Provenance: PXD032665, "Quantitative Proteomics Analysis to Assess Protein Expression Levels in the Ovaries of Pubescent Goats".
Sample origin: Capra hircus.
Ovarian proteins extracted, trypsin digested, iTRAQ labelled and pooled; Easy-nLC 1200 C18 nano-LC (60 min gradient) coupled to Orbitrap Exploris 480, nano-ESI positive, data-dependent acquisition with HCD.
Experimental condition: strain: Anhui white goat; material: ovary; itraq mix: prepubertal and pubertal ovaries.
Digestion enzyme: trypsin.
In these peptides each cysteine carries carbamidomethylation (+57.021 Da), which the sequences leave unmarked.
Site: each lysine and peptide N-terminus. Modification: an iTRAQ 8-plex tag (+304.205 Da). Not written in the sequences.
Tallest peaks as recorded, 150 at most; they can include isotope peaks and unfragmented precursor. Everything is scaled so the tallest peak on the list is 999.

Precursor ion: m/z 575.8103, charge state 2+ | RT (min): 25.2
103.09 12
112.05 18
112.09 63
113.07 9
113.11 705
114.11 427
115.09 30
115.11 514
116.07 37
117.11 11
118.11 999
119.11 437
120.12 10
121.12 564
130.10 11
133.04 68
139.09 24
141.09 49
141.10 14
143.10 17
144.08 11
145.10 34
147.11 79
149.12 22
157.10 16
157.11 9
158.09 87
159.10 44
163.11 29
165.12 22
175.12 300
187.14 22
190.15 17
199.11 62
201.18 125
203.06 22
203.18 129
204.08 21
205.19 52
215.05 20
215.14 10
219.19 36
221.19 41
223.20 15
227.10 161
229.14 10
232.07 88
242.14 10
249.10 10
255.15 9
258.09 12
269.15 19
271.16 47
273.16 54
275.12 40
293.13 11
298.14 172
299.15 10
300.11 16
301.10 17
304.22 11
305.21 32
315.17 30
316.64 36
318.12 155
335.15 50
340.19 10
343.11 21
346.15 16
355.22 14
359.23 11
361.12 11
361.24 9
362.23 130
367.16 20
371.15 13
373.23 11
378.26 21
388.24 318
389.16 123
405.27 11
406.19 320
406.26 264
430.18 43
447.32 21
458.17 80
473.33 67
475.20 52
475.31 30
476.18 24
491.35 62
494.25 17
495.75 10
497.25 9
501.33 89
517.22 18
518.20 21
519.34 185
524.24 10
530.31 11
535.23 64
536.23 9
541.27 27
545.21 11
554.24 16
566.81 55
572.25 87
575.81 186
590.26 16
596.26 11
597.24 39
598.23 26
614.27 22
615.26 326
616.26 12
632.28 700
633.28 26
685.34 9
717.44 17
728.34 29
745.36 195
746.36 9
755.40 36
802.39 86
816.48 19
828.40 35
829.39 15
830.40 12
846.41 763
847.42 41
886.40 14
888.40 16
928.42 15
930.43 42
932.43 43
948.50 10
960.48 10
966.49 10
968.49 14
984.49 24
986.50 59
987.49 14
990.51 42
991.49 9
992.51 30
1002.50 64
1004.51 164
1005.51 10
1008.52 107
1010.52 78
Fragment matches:
  175.12 y1
  335.15 y2
  406.19 y3
  535.23 y4
  632.28 y5
  316.64 y5 2+
  745.36 y6
  406.26 b1
  519.34 b2
  816.48 b5
  157.11 y1-H2O
  158.09 y1-NH3
  318.12 y2-NH3
  389.16 y3-NH3
  517.22 y4-H2O
  518.20 y4-NH3
  614.27 y5-H2O
  615.26 y5-NH3
  728.34 y6-NH3
  501.33 b2-H2O
  378.26 a1
  491.35 a2
  566.81 parent-H2O 2+
  575.81 parent 2+
  199.11 int. PE-CO
  204.08 int. AC-CO
  227.10 int. PE
  232.07 int. AC
  298.14 int. PEA
  340.19 int. IPE
  343.11 int. EAC-H2O
  361.12 int. EAC
  458.17 int. PEAC
  112.09 imm. R-NH3
  133.04 imm. C(cam)
  113.11 tag reporter
  114.11 tag reporter
  115.11 tag reporter
  117.11 tag reporter
  118.11 tag reporter
  119.11 tag reporter
  120.12 tag reporter
  121.12 tag reporter
  536.23 y4 isotope
  616.26 y5-NH3 isotope
  633.28 y5 isotope
  746.36 y6 isotope
Best match: TIPEACR - almost certain, 99%
Modifications: only the fixed ones; Chemical formula: C41[13C]7H83N14[15N]O15S; Explained intensity: 65%; Backbone bonds with an ion: 6 of 6; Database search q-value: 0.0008; Taxon: Capra hircus; Precursor neutral mass: 1149.606 Da; Order taken from the database: none